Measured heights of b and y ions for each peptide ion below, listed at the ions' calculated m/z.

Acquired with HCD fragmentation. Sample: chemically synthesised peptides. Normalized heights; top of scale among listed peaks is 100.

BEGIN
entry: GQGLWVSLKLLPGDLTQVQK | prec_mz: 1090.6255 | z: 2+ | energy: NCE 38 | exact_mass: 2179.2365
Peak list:
147.113  22 y1
186.087  31 b2
243.109  80 b3
275.171  24 y2
356.193  27 b4
374.240  20 y3
502.298  20 y4
542.272  29 b5
603.346  18 y5
641.341  17 b6
716.430  28 y6
831.457  9 y7
888.479  6 y8
985.531  100 y9
1082.636  26 b10
1098.615  19 y10
1195.720  17 b11
1339.794  9 y12
END

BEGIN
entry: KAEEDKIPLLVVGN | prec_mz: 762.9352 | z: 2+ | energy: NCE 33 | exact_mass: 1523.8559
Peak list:
133.061  18 y1
190.082  11 y2
200.139  9 b2
289.151  28 y3
329.182  8 b3
388.219  8 y4
456.245  8 b8²⁺
458.225  7 b4
512.787  31 b9²⁺
569.329  65 b10²⁺
573.251  16 b5
618.864  100 b11²⁺
668.398  23 b12²⁺
696.909  3 b13²⁺
701.346  23 b6
711.440  16 y7
814.430  75 b7
911.483  3 b8
1024.567  13 b9
1067.646  2 y10
1137.651  20 b10
1236.720  15 b11
1325.731  3 y12
END

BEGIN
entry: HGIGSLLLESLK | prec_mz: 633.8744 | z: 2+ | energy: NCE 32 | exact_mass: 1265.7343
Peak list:
147.113  32 y1
195.088  100 b2
260.197  16 y2
308.172  41 b3
339.700  6 b7²⁺
347.229  34 y3
365.193  7 b4
396.242  12 b8²⁺
452.225  5 b5
460.764  7 b9²⁺
476.271  20 y4
504.280  4 b10²⁺
565.309  15 b6
589.356  18 y5
678.393  45 b7
702.440  12 y6
791.477  24 b8
815.524  7 y7
902.556  10 y8
920.520  20 b9
959.577  71 y9
1007.552  21 b10
1072.661  50 y10
1120.636  8 b11
1129.683  89 y11
END

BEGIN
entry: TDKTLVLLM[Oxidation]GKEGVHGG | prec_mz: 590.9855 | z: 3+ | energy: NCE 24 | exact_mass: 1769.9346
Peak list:
173.092  17 b3²⁺
217.082  17 b2
270.120  24 y3
345.177  21 b3
370.688  7 y8²⁺
386.234  3 b7²⁺
426.210  10 y5
442.776  10 b8²⁺
444.206  17 y9²⁺
446.225  17 b4
500.748  34 y10²⁺
516.294  14 b9²⁺
555.252  10 y6
557.290  48 y11²⁺
559.309  21 b5
606.824  38 y12²⁺
658.377  21 b6
663.366  38 y13²⁺
673.373  7 b12²⁺
683.347  3 y7
713.890  100 y14²⁺
740.369  31 y8
751.418  21 b14²⁺
771.461  28 b7
777.937  34 y15²⁺
835.451  7 y16²⁺
884.545  10 b8
887.404  14 y9
1000.488  7 y10
END

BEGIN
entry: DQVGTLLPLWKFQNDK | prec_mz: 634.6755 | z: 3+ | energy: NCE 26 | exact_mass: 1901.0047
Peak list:
147.113  2 y1
244.093  79 b2
343.161  11 b3
483.246  2 y7²⁺
588.314  28 y9²⁺
644.856  16 y10²⁺
651.310  4 y5
701.398  12 y11²⁺
751.922  15 y12²⁺
779.405  5 y6
780.433  100 y13²⁺
829.967  63 y14²⁺
965.484  4 y7
1078.568  1 y8
1175.621  36 y9
1288.705  1 y10
END

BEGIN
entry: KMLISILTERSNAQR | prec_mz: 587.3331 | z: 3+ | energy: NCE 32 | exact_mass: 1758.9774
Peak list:
175.119  14 y1
260.143  5 b2
366.199  4 y6²⁺
373.227  6 b3
481.244  3 y8²⁺
486.311  3 b4
537.786  7 y9²⁺
573.343  2 b5
575.290  2 y5
594.328  8 y10²⁺
637.844  46 y11²⁺
694.386  50 y12²⁺
729.411  2 b13²⁺
731.391  2 y6
750.928  100 y13²⁺
816.448  78 y14²⁺
961.481  1 y8
END

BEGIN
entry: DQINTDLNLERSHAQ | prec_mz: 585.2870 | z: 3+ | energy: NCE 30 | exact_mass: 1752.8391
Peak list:
147.076  42 y1
218.114  30 y2
244.093  32 b2
299.656  1 y5²⁺
355.172  10 y3
357.177  17 b3
364.178  3 y6²⁺
420.720  7 y7²⁺
442.204  7 y4
471.220  5 b4
477.741  19 y8²⁺
534.283  51 y9²⁺
572.267  3 b5
591.797  45 y10²⁺
598.306  18 y5
642.321  72 y11²⁺
687.294  3 b6
699.342  100 y12²⁺
700.344  26 b12²⁺
727.348  24 y6
768.874  12 b13²⁺
840.432  17 y7
954.475  22 y8
1067.559  14 y9
1182.586  11 y10
1283.634  6 y11
1397.677  3 y12
END

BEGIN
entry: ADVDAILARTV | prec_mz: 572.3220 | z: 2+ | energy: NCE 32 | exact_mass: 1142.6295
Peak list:
118.086  5 y1
187.071  25 b2
219.134  5 y2
286.140  24 b3
375.235  14 y3
401.167  20 b4
446.272  43 y4
472.204  20 b5
559.356  100 y5
585.288  5 b6
672.440  67 y6
743.477  55 y7
858.504  84 y8
925.510  6 b9
957.573  14 y9
1026.558  1 b10
1072.600  3 y10
END

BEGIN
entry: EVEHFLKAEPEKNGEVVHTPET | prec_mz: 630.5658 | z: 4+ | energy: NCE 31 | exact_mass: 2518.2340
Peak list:
120.066  57 y1
229.118  14 b2
346.161  100 y3
447.209  20 y4
479.572  14 y13³⁺
542.277  10 b9²⁺
655.325  14 b11²⁺
670.328  10 y12²⁺
691.685  14 b18³⁺
718.854  63 y13²⁺
719.372  80 b12²⁺
721.367  18 y19³⁺
725.367  55 b19³⁺
755.372  12 b6
764.382  31 y20³⁺
800.733  37 b21³⁺
818.894  14 y15²⁺
968.468  18 y9
END

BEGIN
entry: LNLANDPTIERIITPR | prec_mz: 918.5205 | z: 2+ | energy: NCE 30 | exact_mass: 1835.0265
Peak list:
175.119  2 y1
228.134  3 b2
272.172  3 y2
341.218  2 b3
598.362  100 y10²⁺
599.388  1 y5
641.325  2 b6
755.489  1 y6
1195.716  1 y10
END

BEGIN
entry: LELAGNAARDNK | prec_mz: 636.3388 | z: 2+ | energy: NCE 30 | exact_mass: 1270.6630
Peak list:
147.113  8 y1
243.134  100 b2
261.156  29 y2
356.218  32 b3
376.183  5 y3
423.215  6 y8²⁺
427.255  8 b4
458.733  16 y9²⁺
506.265  2 b10²⁺
515.275  74 y10²⁺
532.284  5 y4
563.286  3 b11²⁺
579.797  31 y11²⁺
603.321  14 y5
669.357  3 b7
674.358  15 y6
788.401  18 y7
845.422  69 y8
896.495  4 b9
916.460  70 y9
1011.522  22 b10
1029.544  44 y10
1125.565  6 b11
1158.586  5 y11
END

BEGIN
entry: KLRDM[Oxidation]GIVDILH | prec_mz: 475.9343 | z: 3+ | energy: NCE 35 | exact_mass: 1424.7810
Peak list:
156.077  100 y1
269.161  15 y2
298.674  4 y5²⁺
359.189  3 b6²⁺
382.245  5 y3
383.727  5 y7²⁺
415.731  5 b7²⁺
465.266  2 b8²⁺
497.272  11 y4
513.314  2 b4
522.779  20 b9²⁺
579.321  4 b10²⁺
596.340  14 y5
635.863  1 b11²⁺
649.350  6 y11²⁺
717.371  2 b6
766.446  3 y7
830.455  2 b7
1044.551  5 b9
1157.635  1 b10
END

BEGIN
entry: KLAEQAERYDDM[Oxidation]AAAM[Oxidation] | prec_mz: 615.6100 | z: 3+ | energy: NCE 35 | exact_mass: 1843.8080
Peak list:
166.053  100 y1
237.090  50 y2
242.186  4 b2
308.127  4 y3
313.223  3 b3
442.266  2 b4
602.801  3 b10²⁺
660.315  21 b11²⁺
733.833  16 b12²⁺
769.351  14 b13²⁺
804.870  6 b14²⁺
840.388  1 b15²⁺
END

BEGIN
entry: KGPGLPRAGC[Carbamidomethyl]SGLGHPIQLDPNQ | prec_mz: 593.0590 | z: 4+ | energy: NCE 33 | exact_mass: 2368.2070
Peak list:
147.076  31 y1
186.124  2 b2
261.119  4 y2
358.172  10 y3
453.282  2 b5
482.586  9 b15³⁺
514.937  3 b16³⁺
552.631  12 b17³⁺
569.793  2 b12²⁺
595.318  39 b18³⁺
626.335  2 b13²⁺
633.012  11 b19³⁺
654.846  6 b14²⁺
671.355  100 b20³⁺
703.706  2 b21³⁺
723.375  37 b15²⁺
741.720  4 b22³⁺
771.902  3 b16²⁺
828.444  10 b17²⁺
892.473  2 b18²⁺
949.015  1 b19²⁺
1006.528  6 b20²⁺
END